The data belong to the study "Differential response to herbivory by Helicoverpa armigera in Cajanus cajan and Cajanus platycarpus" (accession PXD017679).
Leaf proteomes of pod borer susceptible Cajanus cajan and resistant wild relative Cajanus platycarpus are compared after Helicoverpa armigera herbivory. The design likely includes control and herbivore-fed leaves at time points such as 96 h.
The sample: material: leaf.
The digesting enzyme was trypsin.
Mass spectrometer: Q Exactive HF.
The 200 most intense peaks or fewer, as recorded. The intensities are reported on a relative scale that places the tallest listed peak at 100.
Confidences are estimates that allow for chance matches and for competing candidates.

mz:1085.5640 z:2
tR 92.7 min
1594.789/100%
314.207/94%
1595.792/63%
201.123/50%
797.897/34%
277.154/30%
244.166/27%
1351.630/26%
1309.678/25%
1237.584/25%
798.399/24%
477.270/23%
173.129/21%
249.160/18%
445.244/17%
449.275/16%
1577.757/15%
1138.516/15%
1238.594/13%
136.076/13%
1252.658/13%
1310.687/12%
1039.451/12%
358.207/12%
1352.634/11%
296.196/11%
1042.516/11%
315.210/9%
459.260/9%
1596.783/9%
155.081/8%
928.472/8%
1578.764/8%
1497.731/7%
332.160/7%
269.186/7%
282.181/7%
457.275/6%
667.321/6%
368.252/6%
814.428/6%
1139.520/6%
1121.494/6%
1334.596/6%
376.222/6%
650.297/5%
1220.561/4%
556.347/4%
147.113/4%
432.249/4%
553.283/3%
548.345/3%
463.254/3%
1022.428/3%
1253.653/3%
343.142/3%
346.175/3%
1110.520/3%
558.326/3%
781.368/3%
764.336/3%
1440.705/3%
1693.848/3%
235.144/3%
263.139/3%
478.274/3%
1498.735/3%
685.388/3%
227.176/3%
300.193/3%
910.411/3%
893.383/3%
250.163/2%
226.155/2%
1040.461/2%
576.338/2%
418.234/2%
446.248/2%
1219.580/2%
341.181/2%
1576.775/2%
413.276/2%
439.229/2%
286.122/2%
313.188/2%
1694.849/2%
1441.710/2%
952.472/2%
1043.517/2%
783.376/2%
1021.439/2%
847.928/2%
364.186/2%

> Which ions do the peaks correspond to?
147.113 y1 +K, 244.166 y2 +P, 358.207 y3 +N, 457.275 y4 +V, 556.347 y5 +V, 685.388 y6 +E, 814.428 y7 +E, 928.472 y8 +N, 1042.516 y9 +N, 1252.658 y11 +PL, 1309.678 y12 +G, 1440.705 y13 +M, 1497.731 y14 +G, 1594.789 y15 +P, 797.897 y15++, 1693.848 y16 +V, 201.123 b2 +SI, 314.207 b3 +L, 477.270 b4 +Y, 576.338 b5 +V, 226.155 y2-H2O, 341.181 y3-NH3, 1576.775 y15-H2O, 1577.757 y15-NH3, 296.196 b3-H2O, 459.260 b4-H2O, 558.326 b5-H2O, 173.129 a2, 449.275 a4, 548.345 a5, 155.081 int PG, 227.176 int IL, 235.144 int YV-CO, 249.160 int LY-CO, 263.139 int YV, 277.154 int LY, 286.122 int PGM, 313.188 int VVN, 343.142 int PGMG, 376.222 int LYV, 439.229 int PLNN, 553.283 int PGMGPL, 136.076 imm(Y), 250.163 int LY-CO isotope, 315.210 b3 isotope, 478.274 b4 isotope, 798.399 y15++ isotope, 1043.517 y9 isotope, 1253.653 y11 isotope, 1310.687 y12 isotope, 1441.710 y13 isotope, 1498.735 y14 isotope, 1578.764 y15-NH3 isotope, 1595.792 y15 isotope, 1596.783 y15 2nd isotope, 1694.849 y16 isotope

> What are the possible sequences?
SILYVPGMGPLNNEEVVNPK, 99%

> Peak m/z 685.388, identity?
For m/z 685.388, the assignment is y6: the last 6 residues (EVVNPK), charge 1+.

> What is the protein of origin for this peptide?
Endoplasmin isogeny (KK1_033479, A0A151RR65), residues 384 to 403.

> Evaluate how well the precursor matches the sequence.
We calculate m/z 1085.5643, so the error is -0.3 ppm.